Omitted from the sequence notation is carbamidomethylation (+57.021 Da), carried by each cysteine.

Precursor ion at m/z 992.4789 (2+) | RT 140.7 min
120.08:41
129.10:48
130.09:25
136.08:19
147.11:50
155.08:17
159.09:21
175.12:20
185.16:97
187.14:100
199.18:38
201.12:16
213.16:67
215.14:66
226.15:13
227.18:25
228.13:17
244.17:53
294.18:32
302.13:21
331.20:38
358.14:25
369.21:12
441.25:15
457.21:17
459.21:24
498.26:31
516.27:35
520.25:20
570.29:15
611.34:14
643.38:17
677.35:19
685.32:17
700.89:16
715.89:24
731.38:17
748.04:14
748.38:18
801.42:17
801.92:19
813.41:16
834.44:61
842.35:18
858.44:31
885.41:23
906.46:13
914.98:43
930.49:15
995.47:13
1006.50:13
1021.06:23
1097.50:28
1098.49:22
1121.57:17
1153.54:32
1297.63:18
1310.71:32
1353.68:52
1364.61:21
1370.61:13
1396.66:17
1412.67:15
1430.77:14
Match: TIEDLDENQLKDEFFK (firm)
Formula: C88H134N20O32
Monoisotopic mass: 1982.9473 Da
Precursor error: -2.0 ppm
Intensity explained: 30%
Bond coverage: 9 of 15
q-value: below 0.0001
Neutral mass: 1982.943 Da
Marked peaks: a2 187.14, b2 215.14, y1 147.11, y1-H2O 129.10, Imm-F 120.08, b10-H2O 1153.54, y2 294.18, y1-NH3 130.09, b4 459.21, y14++ 885.41, b12-H2O 1396.66, y5 685.32, y6 813.41, y11 1412.67, y3 441.25, y4 570.29

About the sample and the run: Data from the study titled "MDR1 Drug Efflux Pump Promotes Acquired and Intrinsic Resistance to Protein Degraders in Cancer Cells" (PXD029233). Sample organism: Homo sapiens. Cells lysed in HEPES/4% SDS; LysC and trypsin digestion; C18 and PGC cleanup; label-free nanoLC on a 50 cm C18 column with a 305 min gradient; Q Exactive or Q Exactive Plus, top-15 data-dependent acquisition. Recorded for this sample: strain: SUM159; material: cancer cells; resistance: MZ1-resistant; extract: total proteome. Protease used: trypsin. The data were collected using HCD fragmentation.